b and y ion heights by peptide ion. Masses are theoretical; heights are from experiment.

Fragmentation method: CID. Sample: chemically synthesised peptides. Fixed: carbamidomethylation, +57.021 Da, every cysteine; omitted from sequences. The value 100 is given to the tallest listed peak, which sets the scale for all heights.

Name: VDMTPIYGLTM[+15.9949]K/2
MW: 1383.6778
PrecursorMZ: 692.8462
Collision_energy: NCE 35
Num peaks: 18
215.103 2 b2
346.143 3 b3
395.196 5 y3
447.191 23 b4
469.754 8 y8^2
508.280 2 y4
520.278 2 y9^2
565.301 13 y5
585.799 8 y10^2
657.328 6 b6
728.365 13 y6
820.391 6 b7
841.449 2 y7
938.502 100 y8
990.496 5 b9
1039.549 11 y9
1170.590 6 y10
1238.580 1 b11

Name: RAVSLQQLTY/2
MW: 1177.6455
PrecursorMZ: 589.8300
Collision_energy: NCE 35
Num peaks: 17
182.081 4 y1
283.129 25 y2
327.214 6 b3
328.198 2 b6^2
392.227 3 b7^2
396.213 5 y3
414.246 2 b4
448.769 15 b8^2
499.293 100 b9^2
524.271 8 y4
527.330 8 b5
652.330 5 y5
655.389 13 b6
783.447 14 b7
852.446 4 y7
896.531 41 b8
997.579 10 b9

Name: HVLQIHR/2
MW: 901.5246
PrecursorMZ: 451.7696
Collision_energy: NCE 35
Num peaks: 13
175.119 26 y1
237.135 43 b2
312.178 8 y2
333.706 2 y5^2
350.219 5 b3
383.240 10 y6^2
425.262 11 y3
478.277 5 b4
553.320 15 y4
591.361 11 b5
666.405 100 y5
728.420 18 b6
765.473 18 y6

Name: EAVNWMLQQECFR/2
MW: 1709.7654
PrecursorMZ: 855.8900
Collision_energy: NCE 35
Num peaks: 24
300.155 1 b3
322.187 9 y2
414.198 4 b4
482.218 42 y3
556.255 2 y8^2
600.278 14 b5
611.261 61 y4
649.294 9 y9^2
706.316 23 y10^2
731.318 22 b6
739.319 84 y5
755.850 14 y11^2
791.369 2 y12^2
844.402 21 b7
867.378 84 y6
972.461 23 b8
980.462 100 y7
1100.519 20 b9
1111.502 92 y8
1229.562 19 b10
1297.582 29 y9
1389.593 10 b11
1411.625 19 y10
1536.661 11 b12

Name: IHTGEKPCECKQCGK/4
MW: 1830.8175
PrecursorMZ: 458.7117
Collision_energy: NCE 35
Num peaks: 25
222.790 2 b6^3
251.150 19 b2
352.198 2 b3
364.165 2 y3
382.208 1 b7^2
389.497 10 y9^3
390.678 15 y6^2
432.195 6 y10^3
447.541 4 b11^3
475.209 3 y11^3
492.223 4 y4
494.216 14 y12^3
526.745 6 b9^2
527.899 100 y13^3
535.215 3 y8^2
538.262 3 b5
543.571 1 b13^3
562.578 13 b14^3
573.585 12 y14^3
583.741 19 y9^2
606.760 2 b10^2
647.789 5 y10^2
670.808 1 b11^2
712.310 1 y11^2
740.821 3 y12^2

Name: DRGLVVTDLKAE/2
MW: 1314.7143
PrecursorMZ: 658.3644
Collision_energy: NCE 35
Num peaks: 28
219.098 3 y2
272.135 3 b2
329.157 2 b3
347.193 11 y3
371.216 3 b7^2
428.730 7 b8^2
437.748 2 y8^2
442.241 7 b4
460.277 37 y4
485.272 6 b9^2
494.290 3 y9^2
522.800 2 y10^2
541.309 19 b5
549.319 10 b10^2
575.304 50 y5
584.838 84 b11^2
600.851 61 y11^2
640.378 81 b6
676.351 7 y6
741.425 16 b7
775.420 6 y7
856.452 100 b8
874.488 2 y8
969.536 97 b9
987.572 9 y9
1044.594 4 y10
1097.631 19 b10
1168.668 1 b11

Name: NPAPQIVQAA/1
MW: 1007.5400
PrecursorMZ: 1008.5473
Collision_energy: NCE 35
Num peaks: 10
380.193 1 b4
508.251 5 b5
621.336 19 b6
629.362 1 y6
720.404 39 b7
726.414 100 y7
797.452 34 y8
848.462 39 b8
894.504 32 y9
919.500 86 b9

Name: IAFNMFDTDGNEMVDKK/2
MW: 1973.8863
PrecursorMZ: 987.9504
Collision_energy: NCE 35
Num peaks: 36
332.197 2 b3
390.235 10 y3
446.240 3 b4
460.729 2 y8^2
489.303 10 y4
568.766 2 y10^2
577.280 17 b5
620.344 15 y5
626.280 2 y11^2
699.814 7 y12^2
724.349 16 b6
749.386 9 y6
765.334 12 y13^2
822.356 40 y14^2
839.376 35 b7
863.429 11 y7
895.890 82 y15^2
914.898 5 b16^2
920.451 100 y8
931.408 27 y16^2
940.423 9 b8
1035.478 25 y9
1055.450 34 b9
1112.472 5 b10
1136.525 81 y10
1226.515 6 b11
1251.552 58 y11
1355.557 13 b12
1398.621 59 y12
1486.598 6 b13
1529.661 19 y13
1585.666 7 b14
1643.704 6 y14
1700.693 32 b15
1790.772 4 y15
1828.788 8 b16

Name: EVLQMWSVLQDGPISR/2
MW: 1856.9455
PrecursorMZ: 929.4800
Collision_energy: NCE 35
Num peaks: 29
262.151 3 y2
342.202 2 b3
443.243 2 y8^2
470.261 5 b4
472.288 32 y4
529.309 68 y5
601.301 12 b5
629.333 2 y11^2
644.336 64 y6
694.853 2 y12^2
758.882 7 y13^2
772.395 75 y7
787.381 31 b6
815.424 19 y14^2
864.959 6 y15^2
874.413 11 b7
885.479 100 y8
973.481 22 b8
984.547 26 y9
1071.579 86 y10
1086.565 27 b9
1214.624 17 b10
1257.659 48 y11
1329.651 19 b11
1386.672 11 b12
1388.699 27 y12
1516.758 3 y13
1596.809 8 b14
1683.841 2 b15